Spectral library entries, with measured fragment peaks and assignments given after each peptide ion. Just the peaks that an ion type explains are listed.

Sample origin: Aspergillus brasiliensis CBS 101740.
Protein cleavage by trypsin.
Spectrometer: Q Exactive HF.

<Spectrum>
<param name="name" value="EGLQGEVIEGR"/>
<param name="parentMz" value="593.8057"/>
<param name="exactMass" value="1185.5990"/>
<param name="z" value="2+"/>
<m_z>86.0969 759.3982 474.2646 187.0704 887.4529 232.1403 573.3342 870.4261 361.1828 101.0711 282.1435 175.1180 299.1710 435.2246 242.1498 84.0450 171.1120 143.1172 702.3682 169.0611 467.2225 102.0551 158.0925 300.1524</m_z>
<ab>100 95 34 32 30 29 26 24 24 23 18 18 15 14 14 13 12 12 11 8 8 8 6 6</ab>
<assignment>"imm L/I" "y7" "y4" "b2" "y8" "y2" "y5" "y8-NH3" "y3" "imm Q" "b3-H2O" "y1" "GLQ internal" "y8-H2O(2+)" "LQ internal" "imm E-H2O" "GL internal" "GL-CO internal" "y6" "b2-H2O" "b5-H2O" "a1" "y1-NH3" "b3"</assignment>
</Spectrum>
Probability correct: 0.99

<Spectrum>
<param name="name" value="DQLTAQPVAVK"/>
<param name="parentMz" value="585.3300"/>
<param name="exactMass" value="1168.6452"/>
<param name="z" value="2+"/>
<m_z>244.0923 86.0967 129.1019 813.4782 84.0811 147.1126 513.3358 712.4348 227.0654 130.0856 215.1367 88.0396 197.1288</m_z>
<ab>100 46 41 40 27 27 25 19 17 16 16 14 13</ab>
<assignment>"b2" "imm L/I" "y1-H2O" "y8" "imm K-NH3" "y1" "y5" "y7" "b2-NH3" "y1-NH3" "LT internal" "a1" "PV internal"</assignment>
</Spectrum>
Probability correct: 0.99